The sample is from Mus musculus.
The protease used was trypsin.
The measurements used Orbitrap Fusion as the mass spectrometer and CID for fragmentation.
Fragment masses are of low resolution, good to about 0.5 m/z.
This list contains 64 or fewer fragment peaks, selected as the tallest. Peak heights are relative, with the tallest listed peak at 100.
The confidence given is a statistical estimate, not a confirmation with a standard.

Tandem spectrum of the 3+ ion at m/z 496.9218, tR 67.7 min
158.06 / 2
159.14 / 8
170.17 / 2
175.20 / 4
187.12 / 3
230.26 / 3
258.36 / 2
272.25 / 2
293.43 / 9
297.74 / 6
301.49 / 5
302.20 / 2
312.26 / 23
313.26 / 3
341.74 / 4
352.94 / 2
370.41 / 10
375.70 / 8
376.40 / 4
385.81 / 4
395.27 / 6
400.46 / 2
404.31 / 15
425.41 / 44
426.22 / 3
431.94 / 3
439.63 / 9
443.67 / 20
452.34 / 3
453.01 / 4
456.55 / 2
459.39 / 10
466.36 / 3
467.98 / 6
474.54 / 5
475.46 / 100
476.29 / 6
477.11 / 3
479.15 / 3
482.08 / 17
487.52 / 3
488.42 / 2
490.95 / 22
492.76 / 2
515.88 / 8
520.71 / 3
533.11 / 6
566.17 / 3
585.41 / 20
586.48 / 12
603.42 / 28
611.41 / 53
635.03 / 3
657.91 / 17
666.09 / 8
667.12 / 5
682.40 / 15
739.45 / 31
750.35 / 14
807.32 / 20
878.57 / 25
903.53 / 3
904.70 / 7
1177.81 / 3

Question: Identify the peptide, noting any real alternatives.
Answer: [+229.1629]-NDGSFGAWLHR
Estimated probability: 99%
Other contenders: none

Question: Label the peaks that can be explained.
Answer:
159.14 W immonium
175.20 y1
312.26 y2
341.74 y5++
370.41 y6++
375.70 b5++
395.27 b6-H2O++
404.31 b6++
425.41 y3
426.22 y3 isotope
439.63 b7++
443.67 y7++
459.39 b2
487.52 y8++
490.95 prec-H2O+++
515.88 y9++
585.41 b4-H2O
603.42 b4
611.41 y4
657.91 b10++
682.40 y5
739.45 y6
750.35 b5
807.32 b6
878.57 b7
1177.81 b9

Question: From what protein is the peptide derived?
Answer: Complement C4-B (C4b, P01029), residues 1058 to 1068.